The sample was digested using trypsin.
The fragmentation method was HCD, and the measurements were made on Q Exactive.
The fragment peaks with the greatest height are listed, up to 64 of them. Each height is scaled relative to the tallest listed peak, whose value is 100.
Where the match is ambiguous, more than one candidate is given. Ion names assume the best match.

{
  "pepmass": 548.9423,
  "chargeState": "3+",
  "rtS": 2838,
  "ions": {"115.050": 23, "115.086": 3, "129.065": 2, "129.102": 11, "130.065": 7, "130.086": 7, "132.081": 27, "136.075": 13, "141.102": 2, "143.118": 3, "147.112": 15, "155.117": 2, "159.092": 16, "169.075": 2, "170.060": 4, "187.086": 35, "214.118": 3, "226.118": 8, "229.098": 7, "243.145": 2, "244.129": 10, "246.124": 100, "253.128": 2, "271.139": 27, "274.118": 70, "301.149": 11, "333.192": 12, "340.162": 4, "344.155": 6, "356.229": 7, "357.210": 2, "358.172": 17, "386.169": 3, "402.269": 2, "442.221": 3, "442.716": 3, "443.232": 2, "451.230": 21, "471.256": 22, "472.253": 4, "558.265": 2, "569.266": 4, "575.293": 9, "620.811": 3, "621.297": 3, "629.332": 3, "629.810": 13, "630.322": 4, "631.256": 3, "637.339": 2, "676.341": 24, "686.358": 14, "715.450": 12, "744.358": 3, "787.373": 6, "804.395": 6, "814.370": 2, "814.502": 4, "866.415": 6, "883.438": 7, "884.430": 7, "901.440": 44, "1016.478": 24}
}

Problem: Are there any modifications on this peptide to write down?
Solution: Yes, report a diglycine remnant of ubiquitin on K4.

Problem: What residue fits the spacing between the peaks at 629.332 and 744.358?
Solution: The spacing comes out at 115.026. That corresponds to aspartate (D), residue mass 115.027.

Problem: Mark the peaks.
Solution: 147.112: y1 +K | 333.192: y2 +W | 575.293: y4 +NQ | 676.341: y5 +T | 804.395: y6 +Q | 901.440: y7 +P | 451.230: y7^2 | 1016.478: y8 +D | 629.810: y9^2 +K(+114.04) | 686.358: y10^2 +I | 274.118: b2 +SW | 629.332: b4 +IK(+114.04) | 744.358: b5 +D | 129.102: y1-H2O | 130.086: y1-NH3 | 558.265: y4-NH3 | 787.373: y6-NH3 | 883.438: y7-H2O | 884.430: y7-NH3 | 442.221: y7-H2O^2 | 442.716: y7-NH3^2 | 620.811: y9-H2O^2 | 621.297: y9-NH3^2 | 246.124: a2 | 226.118: int. PQ | 344.155: int. QTN | 356.229: int. IK(+114.04) | 358.172: int. K(+114.04)D | 471.256: int. IK(+114.04)D | 569.266: int. PQTNQ | 159.092: imm(W)

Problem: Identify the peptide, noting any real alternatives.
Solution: SWIK(+114.04)DPQTNQWK
Posterior probability: 0.99

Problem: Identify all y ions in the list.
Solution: y1, y2, y4, y5, y6, y7, y8, y9 and y10.

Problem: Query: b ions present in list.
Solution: b2, b4 and b5.

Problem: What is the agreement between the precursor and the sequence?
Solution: The mass error is -0.3 ppm, as the calculated m/z is 548.9425.